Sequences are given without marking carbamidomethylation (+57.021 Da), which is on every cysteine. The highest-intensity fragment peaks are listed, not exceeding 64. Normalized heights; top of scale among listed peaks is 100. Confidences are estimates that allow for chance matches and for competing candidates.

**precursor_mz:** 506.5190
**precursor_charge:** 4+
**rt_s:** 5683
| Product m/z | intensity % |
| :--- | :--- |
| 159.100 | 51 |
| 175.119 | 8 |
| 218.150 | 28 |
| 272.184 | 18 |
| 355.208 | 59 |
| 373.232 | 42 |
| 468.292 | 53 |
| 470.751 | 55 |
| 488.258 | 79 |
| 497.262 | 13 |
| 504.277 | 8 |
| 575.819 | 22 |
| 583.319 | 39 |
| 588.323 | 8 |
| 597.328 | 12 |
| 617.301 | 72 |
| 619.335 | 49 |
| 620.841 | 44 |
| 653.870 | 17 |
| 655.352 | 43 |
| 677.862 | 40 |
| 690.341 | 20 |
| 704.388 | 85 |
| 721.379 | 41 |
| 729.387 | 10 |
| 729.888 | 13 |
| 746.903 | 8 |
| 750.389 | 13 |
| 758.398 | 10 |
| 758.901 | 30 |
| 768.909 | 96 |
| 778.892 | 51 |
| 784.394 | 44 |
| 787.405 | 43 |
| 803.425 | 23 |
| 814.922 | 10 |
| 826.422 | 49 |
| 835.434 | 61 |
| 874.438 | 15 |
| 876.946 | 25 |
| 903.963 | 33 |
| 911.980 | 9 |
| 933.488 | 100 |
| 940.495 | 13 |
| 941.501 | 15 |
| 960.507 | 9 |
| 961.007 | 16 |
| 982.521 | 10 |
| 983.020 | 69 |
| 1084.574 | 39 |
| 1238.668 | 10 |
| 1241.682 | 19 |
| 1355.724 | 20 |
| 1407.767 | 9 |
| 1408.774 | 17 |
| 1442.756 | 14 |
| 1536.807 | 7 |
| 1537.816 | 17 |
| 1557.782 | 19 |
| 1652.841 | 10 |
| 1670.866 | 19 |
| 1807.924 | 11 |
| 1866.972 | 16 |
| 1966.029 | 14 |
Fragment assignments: 159.100 z1; 175.119 y1; 218.150 c2; 272.184 z2; 355.208 c3; 373.232 z3; 468.292 c4; 470.751 c8²⁺; 488.258 z4; 504.277 y4; 575.819 c10²⁺; 583.319 c5; 617.301 z5; 619.335 c11²⁺; 620.841 z11²⁺; 677.862 z12²⁺; 690.341 y6; 704.388 c13²⁺; 721.379 z13²⁺; 768.909 c14²⁺; 778.892 z14²⁺; 784.394 c7; 787.405 z7; 803.425 y7; 826.422 c15²⁺; 835.434 z15²⁺; 874.438 z8; 876.946 c16²⁺; 903.963 z16²⁺; 933.488 c17²⁺; 940.495 c8; 941.501 c8 iso1; 960.507 z17²⁺; 961.007 z17²⁺ iso1; 1084.574 z10; 1241.682 z11+H; 1355.724 z12+H; 1407.767 c13; 1442.756 z13+H; 1536.807 c14; 1557.782 z14+H; 1670.866 z15+H; 1807.924 z16+H
Proposed sequence: SLHLDSNRLPSLGEDTLR
Estimated probability: 0.99
Formula: C85H143N27O30
Monoisotopic mass: 2022.0494 Da
Mass error: -1.2 ppm
Intensity explained: 81%
Backbone bonds with an ion: 15 of 17
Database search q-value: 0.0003
Organism: Mus musculus
Observed mass: 2022.047 Da
Order taken from the database: L9-P10, L12-G13

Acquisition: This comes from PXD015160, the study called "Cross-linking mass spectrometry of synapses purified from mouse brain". The sample under study is from Mus musculus. The sample: material: hippocampal synaptosomes; treatment: DSSO cross-linking. Digestion was done with trypsin. Spectra were acquired by ETD fragmentation; the instrument was LTQ Orbitrap.